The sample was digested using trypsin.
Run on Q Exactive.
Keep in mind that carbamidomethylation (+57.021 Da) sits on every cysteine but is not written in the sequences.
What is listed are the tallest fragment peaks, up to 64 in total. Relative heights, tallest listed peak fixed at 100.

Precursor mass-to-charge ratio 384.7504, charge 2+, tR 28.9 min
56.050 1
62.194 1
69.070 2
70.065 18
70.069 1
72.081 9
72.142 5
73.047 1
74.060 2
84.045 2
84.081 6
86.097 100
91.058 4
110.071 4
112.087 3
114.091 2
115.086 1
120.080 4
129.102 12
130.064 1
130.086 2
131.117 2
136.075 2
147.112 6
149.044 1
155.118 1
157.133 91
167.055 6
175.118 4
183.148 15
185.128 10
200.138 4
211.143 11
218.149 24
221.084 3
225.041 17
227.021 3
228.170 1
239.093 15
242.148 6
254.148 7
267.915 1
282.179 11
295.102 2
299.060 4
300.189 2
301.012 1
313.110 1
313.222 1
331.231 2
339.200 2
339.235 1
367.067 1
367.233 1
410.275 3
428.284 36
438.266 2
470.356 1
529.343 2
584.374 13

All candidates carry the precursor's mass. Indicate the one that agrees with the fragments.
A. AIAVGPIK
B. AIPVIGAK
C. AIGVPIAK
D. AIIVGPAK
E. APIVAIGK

Answer: C (AIGVPIAK). b and y ions matched: 3 for A, 5 for B, 8 for C, 4 for D and 2 for E.

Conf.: confident, 99%
Ions assigned:
mz,ion
147.112,y1 +K
218.149,y2 +A
331.231,y3 +I
428.284,y4 +P
584.374,y6 +GV
185.128,b2 +AI
242.148,b3 +G
438.266,b5 +VP
129.102,y1-H2O
130.086,y1-NH3
200.138,y2-H2O
313.222,y3-H2O
410.275,y4-H2O
157.133,a2
183.148,int(PI-CO)
211.143,int(PI)
254.148,int(GVP)
282.179,int(PIA)
367.233,int(IGVP)
70.065,P immonium
72.081,V immonium
84.081,K-NH3 immonium
86.097,L/I immonium